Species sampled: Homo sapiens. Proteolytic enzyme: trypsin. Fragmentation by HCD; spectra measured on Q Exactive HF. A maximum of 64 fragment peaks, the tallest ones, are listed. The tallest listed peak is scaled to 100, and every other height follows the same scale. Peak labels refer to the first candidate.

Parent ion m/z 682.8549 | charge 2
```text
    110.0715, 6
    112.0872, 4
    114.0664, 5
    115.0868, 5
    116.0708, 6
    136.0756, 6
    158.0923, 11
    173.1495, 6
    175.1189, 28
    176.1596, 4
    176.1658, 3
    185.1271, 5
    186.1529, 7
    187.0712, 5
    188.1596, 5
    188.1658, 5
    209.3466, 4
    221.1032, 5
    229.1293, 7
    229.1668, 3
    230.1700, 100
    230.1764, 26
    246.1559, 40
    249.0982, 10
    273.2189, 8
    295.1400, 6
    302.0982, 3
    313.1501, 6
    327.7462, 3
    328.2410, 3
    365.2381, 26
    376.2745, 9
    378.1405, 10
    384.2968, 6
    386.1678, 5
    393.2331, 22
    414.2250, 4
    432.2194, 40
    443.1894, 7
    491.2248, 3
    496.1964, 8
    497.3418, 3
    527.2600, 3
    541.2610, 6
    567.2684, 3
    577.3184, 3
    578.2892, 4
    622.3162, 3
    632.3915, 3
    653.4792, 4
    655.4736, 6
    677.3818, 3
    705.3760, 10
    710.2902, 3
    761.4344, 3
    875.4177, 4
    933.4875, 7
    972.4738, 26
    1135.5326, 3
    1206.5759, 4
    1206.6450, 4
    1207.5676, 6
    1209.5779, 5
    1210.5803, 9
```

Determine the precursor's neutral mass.
Mass (neutral) 1363.695 Da, computed as (m/z − 1.00728) × 2.

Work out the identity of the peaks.
ion	m/z
tag ion	230.1700
y4+	432.2194
y2+	246.1559
y1+	175.1189
a1+	365.2381
y9+	972.4738
b1+	393.2331
y1-NH3+	158.0923
b4+	705.3760
y2-NH3+	229.1293
b6+	933.4875
int(PSQ-H2O)	295.1400
imm. Y	136.0756
int(PSQ)	313.1501
int(PSQLD)	541.2610
y8+	875.4177
imm. R-NH3	112.0872
a4+	677.3818
b3+	577.3184
int(DGE)	302.0982

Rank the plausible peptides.
1) [+229.1629]-YPSQLDGEAR	confident, 99%

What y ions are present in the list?
y1, y2, y4, y8 and y9.

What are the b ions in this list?
b1, b3, b4 and b6.

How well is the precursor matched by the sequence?
By calculation the m/z is 682.8540, which means an error of +1.3 ppm.

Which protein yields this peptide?
USP6 N-terminal-like protein (USP6NL, Q92738), residues 615 to 624.